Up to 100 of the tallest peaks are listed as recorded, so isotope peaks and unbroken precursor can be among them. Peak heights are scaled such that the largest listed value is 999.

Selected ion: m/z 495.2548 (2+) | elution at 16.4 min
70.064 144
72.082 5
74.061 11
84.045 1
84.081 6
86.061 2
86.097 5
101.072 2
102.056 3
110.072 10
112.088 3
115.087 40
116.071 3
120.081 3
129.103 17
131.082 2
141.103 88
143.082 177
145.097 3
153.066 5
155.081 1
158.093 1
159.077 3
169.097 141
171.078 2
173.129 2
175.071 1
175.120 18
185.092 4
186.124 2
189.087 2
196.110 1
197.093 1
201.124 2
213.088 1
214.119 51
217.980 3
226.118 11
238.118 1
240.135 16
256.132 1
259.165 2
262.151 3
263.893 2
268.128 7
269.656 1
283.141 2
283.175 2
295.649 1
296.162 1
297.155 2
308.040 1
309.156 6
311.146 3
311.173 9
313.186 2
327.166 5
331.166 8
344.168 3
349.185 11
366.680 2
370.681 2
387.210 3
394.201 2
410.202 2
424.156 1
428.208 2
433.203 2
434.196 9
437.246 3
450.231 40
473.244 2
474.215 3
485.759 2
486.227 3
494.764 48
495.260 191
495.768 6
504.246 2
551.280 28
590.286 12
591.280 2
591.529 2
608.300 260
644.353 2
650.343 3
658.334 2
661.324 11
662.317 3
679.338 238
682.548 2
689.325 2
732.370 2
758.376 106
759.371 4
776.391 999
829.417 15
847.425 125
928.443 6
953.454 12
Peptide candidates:
* AAAPAGTTSSR (99%)
Mods: none | Elemental formula: C39H68N14O16 | Precursor error: +1.3 ppm | Intensity explained: 86% | Protein: E3 ubiquitin-protein ligase ZFP91 (ZFP91, Q96JP5) | Neutral mass: 988.495 Da
What each peak is:
- 70.06: P immonium
- 74.06: T immonium
- 112.09: R-NH3 immonium
- 115.09: a2
- 131.08: internal GT-CO
- 141.10: internal AP-CO
- 143.08: b2
- 158.09: y1-NH3
- 159.08: internal GT
- 169.10: internal AP
- 171.08: internal TS-H2O
- 175.07: internal SS
- 175.12: y1
- 186.12: a3
- 189.09: internal TS
- 196.11: b3-H2O
- 214.12: b3
- 226.12: internal PAG
- 240.14: internal AAP
- 262.15: y2
- 283.18: a4
- 295.65: y6-H2O++
- 297.16: internal APAG
- 311.17: b4
- 327.17: internal PAGT
- 331.17: y7-H2O++
- 349.19: y3
- 433.20: y4-NH3
- 450.23: y4
- 551.28: y5
- 590.29: y6-H2O
- 591.28: y6-NH3
- 608.30: y6
- 661.32: y7-H2O
- 662.32: y7-NH3
- 679.34: y7
- 758.38: y8-H2O
- 776.39: y8
- 829.42: y9-H2O
- 847.43: y9

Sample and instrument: The specimen is from Homo sapiens. Conditions of this sample: extract: MHC class I immunoprecipitated peptides. Measurement was carried out with no protease digestion. MS instrument: orbitrap.